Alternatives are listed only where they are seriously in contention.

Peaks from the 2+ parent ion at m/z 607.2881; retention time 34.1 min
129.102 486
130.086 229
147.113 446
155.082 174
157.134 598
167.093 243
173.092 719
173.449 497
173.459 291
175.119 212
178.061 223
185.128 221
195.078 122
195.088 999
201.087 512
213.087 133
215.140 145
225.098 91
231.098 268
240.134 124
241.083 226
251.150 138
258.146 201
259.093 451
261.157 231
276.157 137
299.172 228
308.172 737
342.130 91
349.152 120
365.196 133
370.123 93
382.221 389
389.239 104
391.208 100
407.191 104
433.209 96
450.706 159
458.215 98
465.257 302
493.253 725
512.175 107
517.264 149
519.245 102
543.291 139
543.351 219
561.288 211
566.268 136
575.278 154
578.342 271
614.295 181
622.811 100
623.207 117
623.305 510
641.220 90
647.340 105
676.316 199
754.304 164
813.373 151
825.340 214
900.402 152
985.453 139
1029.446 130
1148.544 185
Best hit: ALESHDGDIEK
Probability: 0.99
Modified residues: none | Theoretical neutral mass: 1212.5622 Da | Mass error: -0.5 ppm | Explained intensity: 24% | Backbone bonds with an ion: 8 of 10 | Species: Fusobacterium nucleatum | Precursor neutral mass: 1212.562 Da | Order not fixed by the main ion series: A1-L2, G7-D8
Marked peaks:
- y1-H2O, 129.102
- y1-NH3, 130.086
- y1, 147.113
- a2, 157.134
- b2, 185.128
- y2-H2O, 258.146
- y2, 276.157
- y3, 389.239
- y7^2, 407.191
- y8^2, 450.706
- y5, 561.288
- y6, 676.316
- y7, 813.373
- b8, 825.340
- y8, 900.402
- y9, 1029.446

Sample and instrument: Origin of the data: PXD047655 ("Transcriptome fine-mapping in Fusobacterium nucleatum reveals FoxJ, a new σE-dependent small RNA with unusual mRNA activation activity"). organism=Fusobacterium nucleatum subsp. nucleatum ATCC 23726. Conditions of this sample: strain: ATCC 23726; material: cells; genome: NZ_CP028109.1. Proteins were digested with trypsin. Spectra from Orbitrap Fusion, fragmentation method HCD.